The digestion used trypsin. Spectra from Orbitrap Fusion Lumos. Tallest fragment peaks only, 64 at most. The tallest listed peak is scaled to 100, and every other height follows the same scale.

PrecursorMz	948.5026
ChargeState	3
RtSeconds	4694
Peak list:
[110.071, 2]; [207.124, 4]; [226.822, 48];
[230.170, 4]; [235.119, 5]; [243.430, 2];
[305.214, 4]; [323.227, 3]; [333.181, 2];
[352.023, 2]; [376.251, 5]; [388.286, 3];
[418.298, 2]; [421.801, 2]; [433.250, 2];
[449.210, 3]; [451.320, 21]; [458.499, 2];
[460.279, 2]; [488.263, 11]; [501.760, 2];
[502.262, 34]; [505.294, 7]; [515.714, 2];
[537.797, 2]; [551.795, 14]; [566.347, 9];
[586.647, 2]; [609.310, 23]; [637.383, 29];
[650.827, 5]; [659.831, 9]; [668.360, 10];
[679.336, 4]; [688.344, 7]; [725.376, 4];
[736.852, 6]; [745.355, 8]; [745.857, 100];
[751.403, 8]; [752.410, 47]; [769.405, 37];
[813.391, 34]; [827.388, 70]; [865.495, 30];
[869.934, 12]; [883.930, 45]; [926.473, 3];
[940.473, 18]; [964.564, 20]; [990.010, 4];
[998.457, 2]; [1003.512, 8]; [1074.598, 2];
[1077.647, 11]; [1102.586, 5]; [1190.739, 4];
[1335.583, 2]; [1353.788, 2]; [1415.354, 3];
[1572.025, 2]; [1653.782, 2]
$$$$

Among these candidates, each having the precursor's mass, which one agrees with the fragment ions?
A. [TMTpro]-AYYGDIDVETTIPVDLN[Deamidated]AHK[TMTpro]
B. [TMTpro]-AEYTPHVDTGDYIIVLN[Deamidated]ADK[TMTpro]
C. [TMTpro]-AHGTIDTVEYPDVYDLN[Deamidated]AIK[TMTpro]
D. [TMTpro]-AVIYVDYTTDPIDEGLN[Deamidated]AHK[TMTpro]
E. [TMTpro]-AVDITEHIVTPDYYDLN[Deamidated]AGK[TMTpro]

It's B: [TMTpro]-AEYTPHVDTGDYIIVLN[Deamidated]ADK[TMTpro].

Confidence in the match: near certain, 99%
Fragment assignments: 110.07 imm. H, 207.12 int. PH-CO, 235.12 int. PH, 305.21 cleaved tag, 376.25 b1, 433.25 y5^2, 451.32 y1, 502.26 b6^2, 505.29 b2, 551.80 b7^2, 566.35 y2, 609.31 b8^2, 637.38 y3, 650.83 b9-H2O^2, 659.83 b9^2, 668.36 b3, 679.34 b10-H2O^2, 688.34 b10^2, 736.85 b11-H2O^2, 745.86 b11^2, 752.41 y4, 769.41 b4, 827.39 b12^2, 865.50 y5, 883.93 b13^2, 940.47 b14^2, 964.56 y6, 990.01 b15^2, 1003.51 b6, 1077.65 y7, 1102.59 b7, 1190.74 y8, 1353.79 y9, 1653.78 b12